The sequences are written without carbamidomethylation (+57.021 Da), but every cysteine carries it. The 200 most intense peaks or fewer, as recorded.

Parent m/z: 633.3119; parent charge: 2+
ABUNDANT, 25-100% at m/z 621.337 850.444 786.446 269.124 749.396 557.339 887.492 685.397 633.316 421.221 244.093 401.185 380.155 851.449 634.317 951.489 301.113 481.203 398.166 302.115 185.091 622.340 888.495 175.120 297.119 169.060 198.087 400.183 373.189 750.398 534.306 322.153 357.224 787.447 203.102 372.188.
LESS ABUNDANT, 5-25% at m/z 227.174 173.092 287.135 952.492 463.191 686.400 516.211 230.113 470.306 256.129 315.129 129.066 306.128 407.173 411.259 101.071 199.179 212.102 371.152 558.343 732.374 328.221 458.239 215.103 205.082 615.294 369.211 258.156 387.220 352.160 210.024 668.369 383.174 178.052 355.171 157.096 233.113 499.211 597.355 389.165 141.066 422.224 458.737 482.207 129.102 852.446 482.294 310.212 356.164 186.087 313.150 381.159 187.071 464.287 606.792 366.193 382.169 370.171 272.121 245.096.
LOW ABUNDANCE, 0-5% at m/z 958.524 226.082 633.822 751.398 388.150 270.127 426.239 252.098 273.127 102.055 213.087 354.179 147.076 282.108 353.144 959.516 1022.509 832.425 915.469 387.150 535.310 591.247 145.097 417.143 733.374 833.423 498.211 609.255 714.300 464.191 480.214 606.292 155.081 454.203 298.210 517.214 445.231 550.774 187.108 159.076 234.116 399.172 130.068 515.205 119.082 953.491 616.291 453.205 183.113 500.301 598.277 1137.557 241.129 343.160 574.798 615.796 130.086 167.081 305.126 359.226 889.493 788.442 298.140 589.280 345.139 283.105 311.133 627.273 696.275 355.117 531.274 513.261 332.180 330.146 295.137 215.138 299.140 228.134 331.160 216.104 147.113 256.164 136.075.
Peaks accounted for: y(1)+ 175.120, y(2)+ 322.153, y(3)+ 421.221, y(4)+ 534.306, y(5)+ 621.337, y(6)+ 749.396, y(7)+ 850.444, y(8)+ 951.489, b(2)+ 187.071, b(3)+ 244.093, b(4)+ 315.129, y(2)-CH4SO+ 258.156, y(2)-NH3+ 305.126, y(3)-CH4SO+ 357.224, y(4)-CH4SO+ 470.306, y(5)-CH4SO+ 557.339, y(6)-CH4SO+ 685.397, y(6)-NH3+ 732.374, y(6)-H2O++ 366.193, y(7)-CH4SO+ 786.446, y(7)-H2O+ 832.425, y(8)-CH4SO+ 887.492, y(9)-CH4SO+ 958.524, y(10)-H2O++ 531.274, b(2)-H2O+ 169.060, b(3)-H2O+ 226.082, b(4)-H2O+ 297.119, b(5)-H2O+ 398.166, b(6)-H2O+ 499.211, b(7)-H2O+ 627.273, b(8)-H2O+ 714.300, a(1)+ 102.055, a(2)+ 159.076, a(4)+ 287.135, internal-GGA 186.087, internal-GAT-H2O 212.102, internal-GAT 230.113, internal-TTQ-H2O 313.150, internal-TTQ 331.160, immonium Q 101.071, b(3)+ iso1 245.096, b(5)-H2O+ iso1 399.172, y(3)+ iso1 422.224, y(4)+ iso1 535.310, y(5)-CH4SO+ iso1 558.343, y(5)+ iso1 622.340, y(6)-CH4SO+ iso1 686.400, y(6)-NH3+ iso1 733.374, y(6)+ iso1 750.398, y(6)+ iso2 751.398, y(7)-CH4SO+ iso1 787.447, y(7)-H2O+ iso1 833.423, y(7)+ iso1 851.449, y(7)+ iso2 852.446, y(8)-CH4SO+ iso1 888.495, y(8)-CH4SO+ iso2 889.493, y(8)+ iso1 952.492, y(8)+ iso2 953.491
Proposed sequence: EGGATTQSIVM[Oxidation]R
Conf.: 0.99
Close rivals: none close
Mods: oxidation on M11; Formula: C50H88N16O20S; Monoisotopic mass: 1264.6082 Da; Matched intensity: 51%; Species: Amycolatopsis mediterranei

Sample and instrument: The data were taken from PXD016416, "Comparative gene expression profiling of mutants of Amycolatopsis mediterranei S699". The sample is from Amycolatopsis mediterranei S699. The sample: material: cells. The peptides come from proteins digested with trypsin. Data were collected on Q Exactive.